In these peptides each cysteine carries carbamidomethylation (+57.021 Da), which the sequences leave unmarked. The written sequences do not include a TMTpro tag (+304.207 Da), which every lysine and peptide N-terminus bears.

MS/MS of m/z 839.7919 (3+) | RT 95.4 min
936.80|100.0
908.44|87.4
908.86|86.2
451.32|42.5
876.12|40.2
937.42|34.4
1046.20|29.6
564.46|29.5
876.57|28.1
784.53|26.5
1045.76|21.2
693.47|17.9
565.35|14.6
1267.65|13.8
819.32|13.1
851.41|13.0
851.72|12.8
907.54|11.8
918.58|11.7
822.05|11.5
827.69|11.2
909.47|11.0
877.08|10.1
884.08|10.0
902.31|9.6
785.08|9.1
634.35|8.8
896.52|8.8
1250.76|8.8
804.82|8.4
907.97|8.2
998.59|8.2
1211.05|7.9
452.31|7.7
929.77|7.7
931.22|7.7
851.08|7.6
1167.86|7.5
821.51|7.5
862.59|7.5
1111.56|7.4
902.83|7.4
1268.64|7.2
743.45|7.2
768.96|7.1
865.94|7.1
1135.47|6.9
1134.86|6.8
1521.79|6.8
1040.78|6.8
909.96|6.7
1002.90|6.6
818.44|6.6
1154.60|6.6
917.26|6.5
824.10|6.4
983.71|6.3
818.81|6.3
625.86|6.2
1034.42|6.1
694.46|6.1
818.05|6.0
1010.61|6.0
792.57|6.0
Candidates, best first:
1. SMM(+15.99)GGGLAEIPGLSINFAK (confidence 0.45)
2. SM(+15.99)MGGGLAEIPGLSINFAK (confidence 0.45)
These differ only in where the modification sits.
Protein: Peroxisomal multifunctional enzyme type 2 (HSD17B4, P51659)
Neutral mass: 2516.354 Da
Fragment matches under the best match:
451.32 → y1
784.53 → b5
1267.65 → b10
634.35 → b10++
896.52 → y5
1250.76 → y9
452.31 → y1 isotope
1268.64 → b10 isotope
1154.60 → b9
983.71 → y6

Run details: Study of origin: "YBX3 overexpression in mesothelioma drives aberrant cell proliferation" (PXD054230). The sample under study is from Homo sapiens. Sample details: material: cultured cells; mixed conditions: mesothelioma patient-derived cell lines 7T, 8T, 13T and healthy primary control cells. Proteins were cut into peptides with trypsin. The mass spectrometer used was Orbitrap Fusion Lumos, with CID as the fragmentation method. Low-resolution MS/MS; allow 0.5 m/z on fragment masses.